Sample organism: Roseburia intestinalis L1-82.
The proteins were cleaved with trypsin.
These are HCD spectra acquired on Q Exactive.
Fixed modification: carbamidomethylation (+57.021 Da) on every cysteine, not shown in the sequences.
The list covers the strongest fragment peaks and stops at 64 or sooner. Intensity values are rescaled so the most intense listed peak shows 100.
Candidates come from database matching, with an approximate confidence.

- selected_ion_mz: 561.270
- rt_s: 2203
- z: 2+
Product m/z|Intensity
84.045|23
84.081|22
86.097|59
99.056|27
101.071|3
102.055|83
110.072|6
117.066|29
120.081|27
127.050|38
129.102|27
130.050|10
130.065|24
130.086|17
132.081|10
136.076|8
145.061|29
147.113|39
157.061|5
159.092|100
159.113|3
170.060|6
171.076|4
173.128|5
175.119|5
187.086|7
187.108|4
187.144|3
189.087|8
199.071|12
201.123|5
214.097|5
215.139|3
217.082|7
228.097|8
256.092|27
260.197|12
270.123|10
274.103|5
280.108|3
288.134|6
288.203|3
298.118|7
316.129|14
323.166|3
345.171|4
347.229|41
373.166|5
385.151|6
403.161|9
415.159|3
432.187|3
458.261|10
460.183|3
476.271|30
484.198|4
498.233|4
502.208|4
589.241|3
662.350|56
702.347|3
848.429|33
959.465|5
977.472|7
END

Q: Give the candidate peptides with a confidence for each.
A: GSEWWESLK - 99%

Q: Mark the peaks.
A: 84.045 is imm. E-H2O, 84.081 is imm. K-NH3, 86.097 is imm. L/I, 102.055 is imm. E, 117.066 is a2, 127.050 is b2-H2O, 129.102 is y1-H2O, 130.086 is y1-NH3, 145.061 is b2, 147.113 is y1, 159.092 is imm. W, 173.128 is internal SL-CO, 189.087 is internal SE-CO, 199.071 is internal SE-H2O, 201.123 is internal SL, 217.082 is internal SE, 256.092 is b3-H2O, 260.197 is y2, 274.103 is b3, 288.134 is internal EW-CO, 298.118 is internal EW-H2O, 316.129 is internal EW, 323.166 is y5-NH3^2+, 345.171 is internal WW-CO, 347.229 is y3, 373.166 is internal WW, 385.151 is internal SEW-H2O, 403.161 is internal SEW, 432.187 is a4, 458.261 is y4-H2O, 460.183 is b4, 476.271 is y4, 484.198 is internal EWW-H2O, 502.208 is internal EWW, 589.241 is internal SEWW, 662.350 is y5, 848.429 is y6, 959.465 is y7-H2O, 977.472 is y7